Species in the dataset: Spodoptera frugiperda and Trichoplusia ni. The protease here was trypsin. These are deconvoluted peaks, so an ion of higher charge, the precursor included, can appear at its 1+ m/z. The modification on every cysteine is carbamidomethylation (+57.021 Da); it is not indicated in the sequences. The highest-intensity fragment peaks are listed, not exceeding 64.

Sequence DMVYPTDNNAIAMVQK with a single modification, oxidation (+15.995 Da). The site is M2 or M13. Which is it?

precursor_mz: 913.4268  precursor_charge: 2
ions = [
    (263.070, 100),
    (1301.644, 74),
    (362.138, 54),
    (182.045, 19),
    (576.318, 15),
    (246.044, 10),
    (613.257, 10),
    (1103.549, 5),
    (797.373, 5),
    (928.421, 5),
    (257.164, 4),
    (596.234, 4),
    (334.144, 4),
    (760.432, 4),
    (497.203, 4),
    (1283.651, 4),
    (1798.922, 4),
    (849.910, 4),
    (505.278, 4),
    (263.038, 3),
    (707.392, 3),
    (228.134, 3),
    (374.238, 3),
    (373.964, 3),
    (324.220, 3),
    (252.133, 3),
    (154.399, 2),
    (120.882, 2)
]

b2+ at 263.070, b3+ at 362.138 and y12+ at 1301.644: consistent with M2, not with M13. The modification is placed on M2, which gives DM[Oxidation]VYPTDNNAIAMVQK.

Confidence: confident
Fragment ions: int(VQ) at 228.134 | b2+ at 263.070 | a3+ at 334.144 | b3+ at 362.138 | y3+ at 374.238 | y4+ at 505.278 | y5+ at 576.318 | int(PTDNNA) at 613.257 | y7+ at 760.432 | y10+ at 1103.549 | y12-H2O+ at 1283.651 | y12+ at 1301.644